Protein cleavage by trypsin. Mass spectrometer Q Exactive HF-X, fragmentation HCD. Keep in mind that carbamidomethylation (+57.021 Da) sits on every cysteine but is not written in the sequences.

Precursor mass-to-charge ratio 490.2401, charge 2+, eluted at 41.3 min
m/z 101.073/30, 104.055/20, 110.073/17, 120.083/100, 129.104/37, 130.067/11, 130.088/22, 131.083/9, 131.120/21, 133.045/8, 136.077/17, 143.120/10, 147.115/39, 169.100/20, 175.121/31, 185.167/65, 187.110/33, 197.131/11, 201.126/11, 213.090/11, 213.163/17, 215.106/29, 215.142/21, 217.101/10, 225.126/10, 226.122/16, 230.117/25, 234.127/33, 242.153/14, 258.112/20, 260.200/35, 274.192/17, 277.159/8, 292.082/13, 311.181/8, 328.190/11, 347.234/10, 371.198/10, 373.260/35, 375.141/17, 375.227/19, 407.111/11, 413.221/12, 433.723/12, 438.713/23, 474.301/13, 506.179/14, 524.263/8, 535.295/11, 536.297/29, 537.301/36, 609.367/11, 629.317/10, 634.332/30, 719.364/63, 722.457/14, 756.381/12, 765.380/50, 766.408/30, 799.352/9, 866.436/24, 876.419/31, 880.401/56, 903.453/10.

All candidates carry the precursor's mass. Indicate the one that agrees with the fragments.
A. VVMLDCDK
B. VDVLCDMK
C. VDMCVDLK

C. Matched b and y ions stand at 2 for A, 3 for B and 8 for C.

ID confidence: 99%
Peak annotations:
880.40 y7
765.38 y6
147.12 y1
129.10 y1-H2O
260.20 y2
187.11 a2
634.33 y5
215.11 b2
130.09 y1-NH3
104.06 imm. M
375.23 y3
375.14 int(CVD)
506.18 b4
474.30 y4
407.11 int(DMC)
328.19 int(VDL)
133.05 imm. C(cam)